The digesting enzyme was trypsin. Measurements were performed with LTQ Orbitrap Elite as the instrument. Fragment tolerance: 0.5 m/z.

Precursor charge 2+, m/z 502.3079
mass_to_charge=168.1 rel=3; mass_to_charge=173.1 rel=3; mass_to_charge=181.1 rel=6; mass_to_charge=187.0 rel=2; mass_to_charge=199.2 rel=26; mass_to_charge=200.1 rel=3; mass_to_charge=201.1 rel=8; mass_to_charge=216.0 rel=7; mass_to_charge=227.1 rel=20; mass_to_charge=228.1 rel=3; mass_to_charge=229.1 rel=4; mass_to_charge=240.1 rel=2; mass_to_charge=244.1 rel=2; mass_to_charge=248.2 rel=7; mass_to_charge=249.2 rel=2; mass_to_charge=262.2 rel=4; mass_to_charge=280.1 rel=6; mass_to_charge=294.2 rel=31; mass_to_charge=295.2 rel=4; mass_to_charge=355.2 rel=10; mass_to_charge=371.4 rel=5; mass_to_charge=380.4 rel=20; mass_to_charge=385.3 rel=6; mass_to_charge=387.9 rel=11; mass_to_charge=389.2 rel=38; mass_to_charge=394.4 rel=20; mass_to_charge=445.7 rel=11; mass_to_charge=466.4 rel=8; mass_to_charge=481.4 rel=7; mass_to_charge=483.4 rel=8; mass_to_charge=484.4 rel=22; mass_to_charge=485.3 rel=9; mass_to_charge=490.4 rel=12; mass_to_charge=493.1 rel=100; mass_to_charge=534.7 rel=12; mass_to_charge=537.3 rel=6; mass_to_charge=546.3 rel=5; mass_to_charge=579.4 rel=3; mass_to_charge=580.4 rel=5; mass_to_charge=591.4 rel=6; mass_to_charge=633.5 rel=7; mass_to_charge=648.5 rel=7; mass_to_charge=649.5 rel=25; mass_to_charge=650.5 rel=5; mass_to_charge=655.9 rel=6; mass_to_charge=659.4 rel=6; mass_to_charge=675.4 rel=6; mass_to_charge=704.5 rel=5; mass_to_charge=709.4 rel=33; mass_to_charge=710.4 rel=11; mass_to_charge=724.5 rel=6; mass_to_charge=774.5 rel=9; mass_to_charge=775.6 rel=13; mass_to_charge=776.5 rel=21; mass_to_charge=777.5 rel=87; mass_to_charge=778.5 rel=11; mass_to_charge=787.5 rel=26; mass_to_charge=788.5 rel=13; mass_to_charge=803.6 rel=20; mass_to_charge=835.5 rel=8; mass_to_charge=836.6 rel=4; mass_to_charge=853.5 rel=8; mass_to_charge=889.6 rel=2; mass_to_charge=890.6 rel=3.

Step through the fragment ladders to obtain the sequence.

The precursor m/z of 502.3079 at charge 2+ translates to a neutral mass of 1002.601 Da.

Start at 19.018 (water plus a proton) and follow the y series from the C-terminus:
y2 280.1: +261.1 = maybe F + N, or M(+15.99) + N; order not shown
y? 649.5: +369.4 = a gap (residues unknown)
y? 777.5: +128.0 = K/Q
y? 890.6: +113.1 = L/I
Last y ion to MH+: 113.0 = L/I

From the N-terminus, the b series, with one proton (1.007) as its origin:
b2 227.1: +226.1 = maybe E + P, or L/I + L/I; order not shown
b3 355.2: +128.1 = K/Q
b4 483.4: +128.2 = K/Q
b6 724.5: +241.1 = maybe K/Q + L/I; order not shown
b7 853.5: +129.0 = E
Spacing between the final b ion and MH+ minus water: 132.1 = a gap (residues unknown)

Putting the steps together: LL(K/Q)(K/Q)[241.1]E[132.1]. This is not a full sequence. L stands for leucine or isoleucine, which have the same mass.

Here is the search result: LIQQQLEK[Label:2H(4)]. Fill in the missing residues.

Gap 241.1 -> QL (241.143)
Gap 132.1 -> K[Label:2H(4)] (132.120)
The whole peptide comes to 1002.601 Da, against 1002.601 measured.

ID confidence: 0.99
Peak annotations:
mz,ion
280.1,y_2
649.5,y_5
777.5,y_6
389.2,y_6++
890.6,y_7
445.7,y_7++
227.1,b_2
355.2,b_3
483.4,b_4
724.5,b_6
853.5,b_7
262.2,y_2-H2O
466.4,b_4-NH3
835.5,b_7-H2O
199.2,a_2
493.1,precursor-H2O++
650.5,y_5 isotope
778.5,y_6 isotope